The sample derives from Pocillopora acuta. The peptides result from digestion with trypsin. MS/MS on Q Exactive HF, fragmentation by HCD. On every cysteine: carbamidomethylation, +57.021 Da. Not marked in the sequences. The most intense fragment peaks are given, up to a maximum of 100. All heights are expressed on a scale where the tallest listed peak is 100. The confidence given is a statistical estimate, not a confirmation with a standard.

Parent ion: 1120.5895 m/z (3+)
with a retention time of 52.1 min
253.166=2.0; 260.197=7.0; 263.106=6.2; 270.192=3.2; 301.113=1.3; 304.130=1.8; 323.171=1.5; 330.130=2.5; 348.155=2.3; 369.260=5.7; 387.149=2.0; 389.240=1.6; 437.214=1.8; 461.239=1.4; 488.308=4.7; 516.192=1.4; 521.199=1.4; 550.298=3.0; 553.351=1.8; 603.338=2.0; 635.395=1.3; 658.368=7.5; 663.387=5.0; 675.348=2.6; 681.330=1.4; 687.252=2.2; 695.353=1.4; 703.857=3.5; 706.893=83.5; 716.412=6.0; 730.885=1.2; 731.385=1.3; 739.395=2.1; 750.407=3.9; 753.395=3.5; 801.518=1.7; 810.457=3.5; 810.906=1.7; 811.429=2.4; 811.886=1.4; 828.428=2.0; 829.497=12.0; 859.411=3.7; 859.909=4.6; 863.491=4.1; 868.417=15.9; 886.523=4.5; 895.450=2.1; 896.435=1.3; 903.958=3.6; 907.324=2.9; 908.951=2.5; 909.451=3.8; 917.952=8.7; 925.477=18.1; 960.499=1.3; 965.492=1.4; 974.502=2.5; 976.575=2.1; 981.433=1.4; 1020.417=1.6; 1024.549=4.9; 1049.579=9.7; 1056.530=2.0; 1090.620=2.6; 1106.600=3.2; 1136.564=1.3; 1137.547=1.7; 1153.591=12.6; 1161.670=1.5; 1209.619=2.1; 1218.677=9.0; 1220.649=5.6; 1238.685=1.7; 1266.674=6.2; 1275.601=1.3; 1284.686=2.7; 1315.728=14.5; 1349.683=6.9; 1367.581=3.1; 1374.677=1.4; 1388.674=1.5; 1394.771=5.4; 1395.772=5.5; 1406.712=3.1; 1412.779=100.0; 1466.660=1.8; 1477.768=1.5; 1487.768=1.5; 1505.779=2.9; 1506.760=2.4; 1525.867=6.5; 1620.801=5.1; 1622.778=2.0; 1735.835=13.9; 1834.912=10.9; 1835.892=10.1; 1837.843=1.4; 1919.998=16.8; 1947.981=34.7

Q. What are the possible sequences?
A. LRVPSYLGYGNEGVDDVIPPGANLLFDVELK [0.99]

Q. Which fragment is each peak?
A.
ion	m/z
b2-NH3	253.166
y2	260.197
FD internal	263.106
b2	270.192
GNE internal	301.113
PPGA internal	323.171
VDD internal	330.130
PSY internal	348.155
b3	369.260
GVDD internal	387.149
y3	389.240
PPGAN internal	437.214
PSYL internal	461.239
y4	488.308
PPGANL internal	550.298
b5	553.351
y5	603.338
y12++	658.368
b12++	675.348
PSYLGY internal	681.330
b13-NH3++	695.353
b13++	703.857
y13++	706.893
b6	716.412
y6	750.407
b14++	753.395
b15++	810.906
b7	829.497
b16-H2O++	859.411
b16-NH3++	859.909
y7	863.491
b16++	868.417
b8	886.523
b17-H2O++	908.951
b17-NH3++	909.451
b17++	917.952
b18-H2O++	965.492
b18++	974.502
y8	976.575
b9	1049.579
y9	1090.620
b10	1106.600
y10	1161.670
y11	1218.677
b11	1220.649
y12	1315.728
b12	1349.683
y13-H2O	1394.771
y13-NH3	1395.772
b13	1406.712
y13	1412.779
b28-NH3++	1477.768
b14-H2O	1487.768
b14	1505.779
y14	1525.867
b15	1620.801
b16	1735.835
b17	1834.912
a18	1919.998
b18	1947.981

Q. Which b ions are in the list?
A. b2, b3, b5, b6, b7, b8, b9, b10, b11, b12, b13, b14, b15, b16, b17 and b18.